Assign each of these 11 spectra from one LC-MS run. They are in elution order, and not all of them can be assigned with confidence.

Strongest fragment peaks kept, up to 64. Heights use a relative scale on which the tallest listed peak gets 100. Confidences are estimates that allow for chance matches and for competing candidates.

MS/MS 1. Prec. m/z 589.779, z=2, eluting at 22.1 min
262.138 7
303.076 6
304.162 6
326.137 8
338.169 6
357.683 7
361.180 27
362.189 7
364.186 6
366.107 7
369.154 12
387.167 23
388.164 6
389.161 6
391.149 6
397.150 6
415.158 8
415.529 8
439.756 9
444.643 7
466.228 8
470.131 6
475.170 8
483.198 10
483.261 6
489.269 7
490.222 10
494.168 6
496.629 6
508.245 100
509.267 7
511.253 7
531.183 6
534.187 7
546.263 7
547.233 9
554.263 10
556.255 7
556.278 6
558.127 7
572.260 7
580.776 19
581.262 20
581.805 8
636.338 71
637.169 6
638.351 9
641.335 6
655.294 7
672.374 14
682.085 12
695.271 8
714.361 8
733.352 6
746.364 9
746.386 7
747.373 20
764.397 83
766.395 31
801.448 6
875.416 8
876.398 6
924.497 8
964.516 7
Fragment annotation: {"304.16": "y(2)", "361.18": "y(3)", "387.17": "a(4)", "397.15": "b(4)-H2O", "415.16": "b(4)", "508.25": "y(4)", "509.27": "y(9)-H2O^2+", "580.78": "p-H2O^2+", "581.26": "p-NH3^2+", "636.34": "y(5)", "746.39": "y(6)-H2O", "747.37": "y(6)-NH3", "764.40": "y(6)", "875.42": "b(8)", "964.52": "y(8)"}
Potential peptides:
1. C[Pyro-carbamidomethyl]ASLQKFGER	35%
2. C[Pyro-carbamidomethyl]ASIQKFGER	35%
I/L variants: identical fragment masses.

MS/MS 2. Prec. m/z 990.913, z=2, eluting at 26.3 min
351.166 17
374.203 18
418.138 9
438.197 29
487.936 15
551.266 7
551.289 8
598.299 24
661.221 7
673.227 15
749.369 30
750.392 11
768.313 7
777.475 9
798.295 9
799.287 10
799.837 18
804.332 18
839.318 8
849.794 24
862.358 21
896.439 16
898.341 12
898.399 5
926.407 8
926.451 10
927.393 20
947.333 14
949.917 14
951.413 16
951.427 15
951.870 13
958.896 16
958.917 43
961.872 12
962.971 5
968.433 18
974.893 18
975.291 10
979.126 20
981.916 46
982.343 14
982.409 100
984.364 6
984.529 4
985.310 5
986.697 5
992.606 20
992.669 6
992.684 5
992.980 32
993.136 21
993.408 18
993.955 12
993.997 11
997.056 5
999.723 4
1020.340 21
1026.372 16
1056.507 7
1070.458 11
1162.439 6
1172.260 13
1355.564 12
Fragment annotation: {"351.17": "y(3)", "374.20": "y(4)-CH4SO", "418.14": "b(3)", "438.20": "y(4)", "551.29": "y(5)", "661.22": "b(5)", "798.30": "b(6)", "862.36": "y(14)^2+", "926.41": "y(15)^2+", "926.45": "y(8)", "958.92": "p-CH4SO^2+", "981.92": "p-H2O^2+", "982.41": "p-NH3^2+"}
Potential peptides:
1. EQC[Carbamidomethyl]QDHQELDFISGM[Oxidation]K	70%

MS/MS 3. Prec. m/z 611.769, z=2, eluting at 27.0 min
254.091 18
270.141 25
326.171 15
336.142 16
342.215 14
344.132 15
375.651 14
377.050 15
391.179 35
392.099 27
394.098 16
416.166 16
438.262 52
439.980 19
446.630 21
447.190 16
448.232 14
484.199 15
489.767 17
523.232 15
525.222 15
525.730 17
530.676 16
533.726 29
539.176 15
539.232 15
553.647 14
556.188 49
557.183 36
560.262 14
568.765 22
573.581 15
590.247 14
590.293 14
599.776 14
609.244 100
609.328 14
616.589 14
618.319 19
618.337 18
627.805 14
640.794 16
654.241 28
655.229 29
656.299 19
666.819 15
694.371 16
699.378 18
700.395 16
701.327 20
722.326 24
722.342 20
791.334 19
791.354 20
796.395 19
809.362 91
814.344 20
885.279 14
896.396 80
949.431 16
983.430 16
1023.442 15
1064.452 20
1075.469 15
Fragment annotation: {"391.18": "y(3)", "447.19": "internal LSMD", "609.24": "y(5)", "701.33": "b(7)", "722.34": "y(6)", "791.35": "y(7)-H2O", "809.36": "y(7)", "814.34": "b(8)-H2O", "896.40": "y(8)", "1064.45": "y(9)-H2O"}
Potential peptides:
1. AS[Dehydrated]WSSLSMDEK	80%

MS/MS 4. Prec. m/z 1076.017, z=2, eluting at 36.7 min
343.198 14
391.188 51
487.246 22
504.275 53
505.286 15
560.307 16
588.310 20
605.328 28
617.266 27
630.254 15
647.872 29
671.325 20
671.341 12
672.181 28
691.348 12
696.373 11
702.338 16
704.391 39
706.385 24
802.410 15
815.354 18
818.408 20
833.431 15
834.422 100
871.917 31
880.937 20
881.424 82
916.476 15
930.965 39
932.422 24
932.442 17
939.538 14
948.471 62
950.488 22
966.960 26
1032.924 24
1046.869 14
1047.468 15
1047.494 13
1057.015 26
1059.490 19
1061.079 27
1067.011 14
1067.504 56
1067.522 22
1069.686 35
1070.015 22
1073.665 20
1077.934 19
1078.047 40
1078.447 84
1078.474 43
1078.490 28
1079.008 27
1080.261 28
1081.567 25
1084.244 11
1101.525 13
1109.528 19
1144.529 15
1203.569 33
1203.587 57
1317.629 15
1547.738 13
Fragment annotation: {"487.25": "b(4)-NH3", "504.28": "b(4)", "588.31": "b(5)-NH3", "605.33": "b(5)", "704.39": "y(6)", "706.39": "b(6)", "833.43": "y(7)", "834.42": "b(7)", "871.92": "y(16)-H2O^2+", "880.94": "y(16)^2+", "916.48": "y(8)-H2O", "948.47": "b(8)", "1067.01": "p-H2O^2+", "1067.52": "p-NH3^2+", "1203.59": "y(11)", "1317.63": "y(12)"}
Potential peptides:
1. QYVLTTQNPN[Deamidated]GTESEITVR	40%

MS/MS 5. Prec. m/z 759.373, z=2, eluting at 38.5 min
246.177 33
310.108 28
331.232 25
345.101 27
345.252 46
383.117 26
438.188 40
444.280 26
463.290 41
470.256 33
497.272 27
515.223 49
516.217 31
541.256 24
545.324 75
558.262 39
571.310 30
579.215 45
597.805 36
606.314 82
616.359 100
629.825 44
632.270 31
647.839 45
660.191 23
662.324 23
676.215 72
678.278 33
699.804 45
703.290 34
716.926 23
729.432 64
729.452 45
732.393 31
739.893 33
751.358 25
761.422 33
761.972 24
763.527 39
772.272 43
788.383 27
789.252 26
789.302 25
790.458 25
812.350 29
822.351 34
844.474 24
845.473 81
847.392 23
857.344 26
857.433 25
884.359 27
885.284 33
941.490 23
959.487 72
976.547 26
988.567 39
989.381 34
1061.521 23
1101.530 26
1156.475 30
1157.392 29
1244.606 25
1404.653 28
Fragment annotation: {"246.18": "y(2)", "345.10": "internal NDD", "345.25": "y(3)", "545.32": "y(5)", "616.36": "y(6)", "729.45": "y(7)", "772.27": "b(7)-NH3", "789.30": "b(7)", "844.47": "y(8)", "884.36": "b(8)-H2O", "941.49": "y(9)-H2O", "959.49": "y(9)", "1156.48": "b(11)-NH3", "1404.65": "y(13)"}
Potential peptides:
1. LAN[Ammonia-loss]YNDDLAEAVVK	40%
2. LANYN[Ammonia-loss]DDLAEAVVK	35%
Localization is not certain.

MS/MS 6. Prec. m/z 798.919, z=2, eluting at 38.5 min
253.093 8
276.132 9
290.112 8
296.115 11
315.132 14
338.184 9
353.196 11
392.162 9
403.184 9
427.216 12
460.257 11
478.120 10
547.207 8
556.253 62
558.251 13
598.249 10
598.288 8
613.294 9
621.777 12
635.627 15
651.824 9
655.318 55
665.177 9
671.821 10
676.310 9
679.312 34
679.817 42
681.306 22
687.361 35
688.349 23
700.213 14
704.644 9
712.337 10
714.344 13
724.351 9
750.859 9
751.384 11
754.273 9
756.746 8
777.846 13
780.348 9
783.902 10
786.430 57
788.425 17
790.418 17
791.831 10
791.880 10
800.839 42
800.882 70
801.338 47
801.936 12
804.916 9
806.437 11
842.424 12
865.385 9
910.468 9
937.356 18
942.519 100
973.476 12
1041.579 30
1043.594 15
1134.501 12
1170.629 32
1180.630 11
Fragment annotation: {"427.22": "b(4)", "556.25": "b(5)", "655.32": "b(6)", "687.36": "y(6)", "712.34": "b(7)", "786.43": "y(7)", "790.42": "p-NH3^2+", "910.47": "b(9)", "942.52": "y(9)", "1041.58": "y(10)", "1170.63": "y(11)"}
Potential peptides:
1. PSEIEVGVVTVENPK	85%
Formula: C70H117N17O25; Backbone bonds with an ion: 6 of 14; Residues whose order the peaks leave open: P1-I4, T10-K15

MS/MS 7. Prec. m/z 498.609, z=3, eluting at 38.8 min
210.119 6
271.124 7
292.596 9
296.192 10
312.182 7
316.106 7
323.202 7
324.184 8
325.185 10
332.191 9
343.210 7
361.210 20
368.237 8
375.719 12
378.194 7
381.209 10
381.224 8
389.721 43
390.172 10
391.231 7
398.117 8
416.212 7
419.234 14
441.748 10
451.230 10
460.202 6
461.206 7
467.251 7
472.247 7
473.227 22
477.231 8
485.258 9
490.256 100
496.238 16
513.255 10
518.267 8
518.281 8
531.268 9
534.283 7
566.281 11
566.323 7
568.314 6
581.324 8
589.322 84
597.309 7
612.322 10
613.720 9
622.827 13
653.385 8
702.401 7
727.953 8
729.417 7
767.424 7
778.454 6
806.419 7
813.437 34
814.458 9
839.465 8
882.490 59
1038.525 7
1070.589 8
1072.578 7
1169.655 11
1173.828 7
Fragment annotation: {"296.19": "internal T[Dehydrated]LV", "325.19": "b(3)", "343.21": "y(3)-H2O", "361.21": "y(3)", "441.75": "y(8)^2+", "472.25": "y(4)-H2O", "473.23": "y(4)-NH3", "490.26": "y(4)", "589.32": "y(5)", "612.32": "b(6)", "702.40": "y(6)", "767.42": "y(7)-H2O", "882.49": "y(8)", "1070.59": "y(10)", "1169.66": "y(11)"}
Potential peptides:
1. VPQVSTPT[Dehydrated]LVEVSR	40%

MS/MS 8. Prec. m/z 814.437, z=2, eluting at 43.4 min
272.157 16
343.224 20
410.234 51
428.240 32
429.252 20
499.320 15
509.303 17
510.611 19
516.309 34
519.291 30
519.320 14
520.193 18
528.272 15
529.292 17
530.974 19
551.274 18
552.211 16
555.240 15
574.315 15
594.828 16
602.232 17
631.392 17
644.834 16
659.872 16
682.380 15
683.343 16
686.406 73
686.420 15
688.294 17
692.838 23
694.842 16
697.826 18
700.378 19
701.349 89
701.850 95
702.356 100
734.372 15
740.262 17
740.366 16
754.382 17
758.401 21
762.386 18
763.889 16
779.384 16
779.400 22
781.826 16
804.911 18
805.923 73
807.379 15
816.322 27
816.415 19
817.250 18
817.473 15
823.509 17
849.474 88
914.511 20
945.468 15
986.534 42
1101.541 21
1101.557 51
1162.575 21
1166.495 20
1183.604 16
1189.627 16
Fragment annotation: {"410.23": "b(4)-H2O", "509.30": "b(5)-H2O", "516.31": "y(4)", "686.42": "y(6)", "692.84": "y(12)-NH3^2+", "701.35": "y(12)^2+", "701.85": "y(12)^2+ M+1", "702.36": "y(12)^2+ M+2", "779.40": "b(7)", "805.92": "p-NH3^2+", "849.47": "y(7)", "986.53": "y(8)", "1101.56": "y(9)", "1183.60": "y(10)-NH3"}
Potential peptides:
1. LINSVN[Deamidated]HYGLLIDR	90%
Formula: C73H118N20O22; Backbone bonds with an ion: 6 of 13; Residues whose order the peaks leave open: N3-V5, G9-L10, L11-R14

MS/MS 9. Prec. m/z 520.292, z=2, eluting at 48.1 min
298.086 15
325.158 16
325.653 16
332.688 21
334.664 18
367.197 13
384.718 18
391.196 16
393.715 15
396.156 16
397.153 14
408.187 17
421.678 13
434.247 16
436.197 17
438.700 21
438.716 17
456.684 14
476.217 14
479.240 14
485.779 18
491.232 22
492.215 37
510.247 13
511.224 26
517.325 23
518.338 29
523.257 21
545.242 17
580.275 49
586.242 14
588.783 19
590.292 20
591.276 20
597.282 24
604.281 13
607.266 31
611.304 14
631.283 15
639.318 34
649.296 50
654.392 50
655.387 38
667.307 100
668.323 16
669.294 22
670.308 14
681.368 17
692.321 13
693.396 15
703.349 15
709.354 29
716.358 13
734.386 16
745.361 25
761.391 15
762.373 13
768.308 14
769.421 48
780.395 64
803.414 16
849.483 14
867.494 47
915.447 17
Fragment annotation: {"325.16": "b(7)-H2O^2+", "384.72": "y(7)^2+", "396.16": "internal NHGS", "434.25": "y(8)^2+", "517.33": "y(5)", "523.26": "b(5)", "580.28": "b(6)", "639.32": "a(7)", "649.30": "b(7)-H2O", "654.39": "y(6)", "667.31": "b(7)", "762.37": "b(8)-H2O", "780.40": "b(8)", "849.48": "y(8)-H2O", "867.49": "y(8)"}
Potential peptides:
1. ATVNHGSIIK	99%
Formula: C45H78N14O14; Backbone bonds with an ion: 7 of 9; Termini: one end was not made by the enzyme; Residues whose order the peaks leave open: A1-T2, I9-K10

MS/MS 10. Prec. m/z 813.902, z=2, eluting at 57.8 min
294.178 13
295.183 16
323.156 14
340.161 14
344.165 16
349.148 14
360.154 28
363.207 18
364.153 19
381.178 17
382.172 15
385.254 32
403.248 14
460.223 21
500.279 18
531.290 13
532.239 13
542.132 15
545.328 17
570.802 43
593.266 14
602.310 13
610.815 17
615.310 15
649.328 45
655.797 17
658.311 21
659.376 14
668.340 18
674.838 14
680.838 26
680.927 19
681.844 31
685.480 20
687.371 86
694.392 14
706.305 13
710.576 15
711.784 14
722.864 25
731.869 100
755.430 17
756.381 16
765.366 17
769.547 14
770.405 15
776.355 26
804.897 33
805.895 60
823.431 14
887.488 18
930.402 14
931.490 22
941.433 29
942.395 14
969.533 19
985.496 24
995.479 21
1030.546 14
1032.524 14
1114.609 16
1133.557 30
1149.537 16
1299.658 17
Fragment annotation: {"349.15": "b(3)", "360.15": "internal PFD", "364.15": "y(3)-NH3", "381.18": "y(3)", "460.22": "b(4)-NH3", "615.31": "b(11)-NH3^2+", "659.38": "a(6)", "680.84": "b(12)^2+", "687.37": "b(6)", "722.86": "b(13)-NH3^2+", "804.90": "p-H2O^2+", "931.49": "b(8)", "1133.56": "b(10)"}
Potential peptides:
1. YGQKPLPFDSLNTF	65%

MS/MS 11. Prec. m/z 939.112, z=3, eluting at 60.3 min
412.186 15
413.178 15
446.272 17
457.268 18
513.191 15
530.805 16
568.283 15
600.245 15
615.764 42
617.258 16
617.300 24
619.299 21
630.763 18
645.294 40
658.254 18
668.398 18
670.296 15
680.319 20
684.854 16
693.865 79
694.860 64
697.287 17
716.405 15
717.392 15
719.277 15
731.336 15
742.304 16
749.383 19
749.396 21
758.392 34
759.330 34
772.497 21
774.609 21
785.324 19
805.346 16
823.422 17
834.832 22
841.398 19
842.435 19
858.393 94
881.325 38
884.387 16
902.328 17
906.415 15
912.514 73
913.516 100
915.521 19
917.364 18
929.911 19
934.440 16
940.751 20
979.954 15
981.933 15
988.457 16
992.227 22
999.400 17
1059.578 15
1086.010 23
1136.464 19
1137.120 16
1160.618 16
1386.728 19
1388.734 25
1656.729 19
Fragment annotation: {"446.27": "y(4)", "617.30": "a(6)", "645.29": "b(6)", "684.85": "y(13)-H2O^2+", "693.87": "y(13)^2+", "716.41": "y(7)", "742.30": "b(7)-NH3", "749.38": "y(14)-NH3^2+", "759.33": "b(7)", "841.40": "b(8)-NH3", "858.39": "b(8)", "912.51": "y(9)", "1059.58": "y(10)", "1086.01": "y(20)^2+", "1160.62": "y(11)", "1386.73": "y(13)"}
Potential peptides:
1. TANQMVNVC[Carbamidomethyl]DPAQPETFPVAQALASR	60%

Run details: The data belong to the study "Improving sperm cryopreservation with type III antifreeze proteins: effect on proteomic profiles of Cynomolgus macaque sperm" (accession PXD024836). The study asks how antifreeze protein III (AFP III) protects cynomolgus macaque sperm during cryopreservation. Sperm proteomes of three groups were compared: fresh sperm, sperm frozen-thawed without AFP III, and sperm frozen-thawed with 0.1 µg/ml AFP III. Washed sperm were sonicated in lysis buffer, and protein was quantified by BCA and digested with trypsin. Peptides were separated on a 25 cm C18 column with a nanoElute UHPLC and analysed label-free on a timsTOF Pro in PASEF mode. Conditions of this sample: organism: Macaca fascicularis; material: sperm. Protease: trypsin. For these measurements the instrument was timsTOF Pro.